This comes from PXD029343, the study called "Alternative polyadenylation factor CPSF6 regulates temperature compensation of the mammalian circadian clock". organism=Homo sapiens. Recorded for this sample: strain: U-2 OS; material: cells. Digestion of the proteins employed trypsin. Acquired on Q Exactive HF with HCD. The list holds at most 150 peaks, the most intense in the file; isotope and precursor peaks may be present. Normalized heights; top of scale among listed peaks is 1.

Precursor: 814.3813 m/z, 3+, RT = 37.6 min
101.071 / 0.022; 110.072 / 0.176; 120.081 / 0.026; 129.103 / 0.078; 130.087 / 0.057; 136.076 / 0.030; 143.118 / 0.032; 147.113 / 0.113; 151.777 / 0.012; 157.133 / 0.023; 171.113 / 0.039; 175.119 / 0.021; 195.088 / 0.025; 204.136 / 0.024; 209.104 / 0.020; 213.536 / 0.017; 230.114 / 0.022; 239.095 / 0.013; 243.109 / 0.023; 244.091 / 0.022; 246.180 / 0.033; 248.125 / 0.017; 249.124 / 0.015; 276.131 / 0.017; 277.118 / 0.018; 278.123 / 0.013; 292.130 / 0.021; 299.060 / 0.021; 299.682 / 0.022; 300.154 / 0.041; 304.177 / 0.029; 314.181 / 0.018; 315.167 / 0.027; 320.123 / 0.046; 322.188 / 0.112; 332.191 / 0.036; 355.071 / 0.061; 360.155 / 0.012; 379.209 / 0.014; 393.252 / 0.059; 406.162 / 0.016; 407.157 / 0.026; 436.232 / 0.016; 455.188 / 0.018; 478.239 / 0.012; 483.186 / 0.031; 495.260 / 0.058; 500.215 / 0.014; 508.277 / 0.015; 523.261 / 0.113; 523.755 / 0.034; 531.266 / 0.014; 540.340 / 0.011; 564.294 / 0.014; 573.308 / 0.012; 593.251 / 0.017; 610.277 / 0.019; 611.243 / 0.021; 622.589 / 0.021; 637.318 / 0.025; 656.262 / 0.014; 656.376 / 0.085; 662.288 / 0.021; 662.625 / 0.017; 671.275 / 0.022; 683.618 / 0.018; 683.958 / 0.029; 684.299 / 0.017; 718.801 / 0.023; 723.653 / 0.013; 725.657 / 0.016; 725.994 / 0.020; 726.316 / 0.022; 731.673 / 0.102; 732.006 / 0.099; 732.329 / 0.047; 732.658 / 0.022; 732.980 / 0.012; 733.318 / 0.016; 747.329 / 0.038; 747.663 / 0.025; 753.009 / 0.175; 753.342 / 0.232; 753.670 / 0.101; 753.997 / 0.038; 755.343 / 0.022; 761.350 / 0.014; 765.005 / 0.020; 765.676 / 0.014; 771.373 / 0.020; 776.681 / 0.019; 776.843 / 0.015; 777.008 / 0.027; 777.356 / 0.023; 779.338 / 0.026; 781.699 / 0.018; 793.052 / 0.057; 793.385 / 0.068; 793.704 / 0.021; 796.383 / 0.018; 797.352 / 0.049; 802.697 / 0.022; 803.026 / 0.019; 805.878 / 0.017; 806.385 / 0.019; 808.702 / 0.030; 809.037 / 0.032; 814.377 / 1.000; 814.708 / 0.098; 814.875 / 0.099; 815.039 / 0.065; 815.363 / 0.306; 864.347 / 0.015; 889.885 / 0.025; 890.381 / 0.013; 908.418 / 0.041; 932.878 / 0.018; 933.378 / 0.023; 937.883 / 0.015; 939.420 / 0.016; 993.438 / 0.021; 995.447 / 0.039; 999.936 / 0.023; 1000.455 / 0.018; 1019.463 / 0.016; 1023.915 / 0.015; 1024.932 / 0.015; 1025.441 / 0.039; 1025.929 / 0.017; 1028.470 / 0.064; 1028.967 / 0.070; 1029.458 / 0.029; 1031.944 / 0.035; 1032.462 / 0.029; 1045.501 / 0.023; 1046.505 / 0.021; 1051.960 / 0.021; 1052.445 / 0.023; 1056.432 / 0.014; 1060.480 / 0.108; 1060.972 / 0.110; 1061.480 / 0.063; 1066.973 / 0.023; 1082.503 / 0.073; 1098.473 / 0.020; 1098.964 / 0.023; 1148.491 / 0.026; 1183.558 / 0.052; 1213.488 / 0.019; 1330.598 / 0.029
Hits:
#1 LAHGGQVNLDM[Oxidation]EDHRDEDFVK (0.99)
PTMs: oxidation on M11; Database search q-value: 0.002; From protein: NSFL1 cofactor p47 (NSFL1C, Q9UNZ2)
Peak annotations:
814.377	precursor 3+
110.072	immonium H
523.261	y8 2+
147.113	y1
322.188	b3
1060.972	y18 2+ 13C
1060.480	y18 2+
814.708	precursor 3+ 13C
129.103	y1-H2O
815.039	precursor 3+ 13C2
1028.470	y8-NH3
1061.480	y18 2+ 13C2
393.252	y3
130.087	y1-NH3
1031.944	y17 2+
246.180	y2
809.037	precursor-NH3 3+ 13C
808.702	precursor-NH3 3+
304.177	b3-H2O
120.081	immonium F
637.318	y5
889.885	y14 2+
718.801	y11 2+
243.109	internal-GGQ
1045.501	y8
157.133	a2
101.071	immonium Q
1051.960	y18-NH3 2+
1046.505	y8 13C
1098.473	b19 2+
776.681	y20 3+
939.420	y15 2+
436.232	b5
1024.932	b18 2+
508.277	y4
379.209	b4
564.294	b6
890.381	y14 2+ 13C